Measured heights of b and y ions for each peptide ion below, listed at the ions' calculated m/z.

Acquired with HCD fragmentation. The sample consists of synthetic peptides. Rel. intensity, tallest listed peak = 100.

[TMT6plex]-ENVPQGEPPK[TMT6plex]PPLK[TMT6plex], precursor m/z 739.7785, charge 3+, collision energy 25
473.256	3	b2
572.324	19	b3
617.918	100	y7++
683.465	26	y4
767.935	42	b10++
823.506	26	y11++
930.061	3	y13++
983.500	45	b7
1234.829	3	y7

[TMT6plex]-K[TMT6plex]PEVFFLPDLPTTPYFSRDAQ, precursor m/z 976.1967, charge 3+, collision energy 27
147.076	1	y1
407.265	2	b3++
456.800	3	b4++
492.233	1	y8++
530.334	7	b5++
542.757	1	y9++
576.274	2	y5
587.428	3	b1
603.868	32	b6++
641.807	14	y11++
660.410	100	b7++
698.349	3	y12++
708.936	2	b8++
723.342	1	y6
766.450	38	b9++
804.389	25	y14++
822.992	41	b10++
860.931	4	y15++
871.518	2	b11++
922.042	2	b12++
972.566	4	b13++
983.458	16	y8
1059.660	2	b5
1084.506	3	y9
1185.553	2	y10
1206.729	4	b6
1282.606	26	y11
1319.813	15	b7
1395.690	5	y12
1607.770	11	y14
1644.977	2	b10

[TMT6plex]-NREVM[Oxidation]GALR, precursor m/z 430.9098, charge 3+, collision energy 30
175.119	100	y1
250.661	33	b2++
288.203	8	y2
315.182	33	b3++
344.213	8	b1
359.240	8	y3
364.716	8	b4++
416.262	92	y4
466.745	25	b6++
500.314	17	b2
502.263	67	b7++
558.805	42	b8++
563.297	33	y5

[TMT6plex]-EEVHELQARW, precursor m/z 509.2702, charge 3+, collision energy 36
205.097	3	y1
359.213	10	b1
361.198	2	y2
362.695	30	b4++
427.216	24	b5++
432.235	8	y3
470.243	9	y7++
483.758	3	b6++
488.255	83	b2
519.778	2	y8++
547.788	3	b7++
560.294	25	y4
583.306	2	b8++
584.299	1	y9++
587.324	100	b3
673.378	48	y5
724.383	9	b4
802.421	54	y6
853.425	3	b5
939.480	8	y7
966.509	1	b6

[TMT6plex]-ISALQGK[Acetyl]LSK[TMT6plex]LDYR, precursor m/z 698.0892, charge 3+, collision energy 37
175.119	9	y1
338.182	100	y2
343.254	10	b1
430.286	6	b2
453.209	2	y3
485.300	1	b7++
501.323	10	b3
562.337	1	y7++
614.407	9	b4
675.901	2	y9++
739.930	1	y10++
742.466	5	b5
763.987	3	b10++
796.472	2	y11++
799.488	4	b6
820.529	3	b11++
875.507	8	y13++
878.043	45	b12++
923.551	1	y5
959.574	4	b13++
1010.583	1	y6
1082.677	1	b8
1123.667	2	y7
1169.709	1	b9
1350.794	1	y9

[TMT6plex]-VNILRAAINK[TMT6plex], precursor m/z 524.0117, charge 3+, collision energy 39
302.205	3	y3++
329.239	26	b1
376.276	36	y1
413.279	49	b5++
443.282	44	b2
448.798	8	b6++
451.293	7	y6++
484.316	13	b7++
490.319	100	y2
507.835	8	y7++
540.858	12	b8++
556.366	78	b3
564.377	10	y8++
597.880	13	b9++
603.403	48	y3
621.398	43	y9++
669.450	23	b4
674.440	29	y4
745.477	42	y5
967.625	2	b7

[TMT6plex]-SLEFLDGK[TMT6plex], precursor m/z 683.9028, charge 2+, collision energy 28
317.202	14	b1
376.276	4	y1
430.286	14	b2
433.297	100	y2
548.324	16	y3
559.329	28	b3
661.408	14	y4
706.397	13	b4
808.477	16	y5
819.481	9	b5
934.508	49	b6
937.519	8	y6
991.530	1	b7
1050.603	6	y7

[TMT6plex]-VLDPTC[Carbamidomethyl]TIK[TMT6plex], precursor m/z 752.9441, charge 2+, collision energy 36
329.239	29	b1
376.276	25	y1
442.323	15	b2
474.773	2	y6++
489.360	8	y2
557.350	100	b3
590.407	7	y3
654.402	1	b4
750.438	7	y4
755.450	2	b5
851.486	4	y5
915.481	3	b6
948.539	79	y6
1016.528	5	b7
1063.566	11	y7
1129.612	3	b8
1176.650	12	y8

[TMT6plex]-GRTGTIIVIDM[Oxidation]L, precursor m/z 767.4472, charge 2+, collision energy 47
132.102	6	y1
279.137	12	y2
287.192	7	b1
408.250	80	b6++
443.293	13	b2
464.793	100	b7++
514.327	42	b8++
570.869	7	b9++
601.362	3	b4
628.382	23	b10++
702.410	21	b5
815.494	50	b6
928.578	34	b7
1027.646	13	b8
1255.757	5	b10

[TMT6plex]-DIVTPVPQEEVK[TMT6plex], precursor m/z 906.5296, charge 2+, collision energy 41
345.197	100	b1
376.276	31	y1
458.281	64	b2
475.344	18	y2
479.774	1	y6++
557.350	44	b3
604.387	11	y3
658.397	26	b4
733.429	10	y4
734.435	1	y11++
755.450	5	b5
854.518	8	b6
861.488	3	y5
958.541	42	y6
1057.609	2	y7
1154.662	6	y8
1255.710	2	y9

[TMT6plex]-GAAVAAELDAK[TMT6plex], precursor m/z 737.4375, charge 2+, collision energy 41
287.192	1	b1
376.276	58	y1
447.313	100	y2
528.334	28	b4
562.340	18	y3
599.371	24	b5
670.409	19	b6
675.424	15	y4
799.451	27	b7
804.466	8	y5
875.504	8	y6
912.535	8	b8
946.541	7	y7
1027.562	30	b9
1098.599	4	b10

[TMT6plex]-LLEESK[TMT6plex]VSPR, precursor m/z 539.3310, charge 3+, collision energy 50
175.119	69	y1
272.172	48	y2
343.254	100	b1
359.204	23	y3
408.269	2	y5++
451.785	6	y6++
456.338	61	b2
458.272	16	y4
516.306	4	y7++
579.860	21	b6++
585.381	60	b3
637.369	5	y9++
714.424	40	b4
801.456	21	b5
902.562	7	y6
1031.605	5	y7
1160.647	7	y8
1273.731	7	y9

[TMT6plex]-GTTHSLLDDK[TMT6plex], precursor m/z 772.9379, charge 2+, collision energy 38
287.192	11	b1
376.276	100	y1
388.239	11	b2
489.287	28	b3
491.303	42	y2
606.330	16	y3
626.346	38	b4
713.378	28	b5
719.414	15	y4
826.462	23	b6
919.530	19	y6
1054.573	24	b8
1056.589	17	y7

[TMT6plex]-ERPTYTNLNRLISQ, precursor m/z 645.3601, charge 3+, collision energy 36
147.076	63	y1
234.108	100	y2
258.161	39	b2++
347.193	5	y3
357.211	5	b4++
359.213	12	b1
438.742	14	b5++
489.266	18	b6++
515.314	11	b2
546.288	65	b7++
602.830	47	b8++
659.851	37	b9++
713.414	12	b4
730.421	61	y6
737.902	14	b10++
788.434	7	y13++
794.444	14	b11++
843.505	35	y7
850.986	16	b12++
894.502	9	b13++
957.548	28	y8
1058.595	23	y9
1091.568	7	b7
1204.652	5	b8
1221.659	7	y10
1419.759	9	y12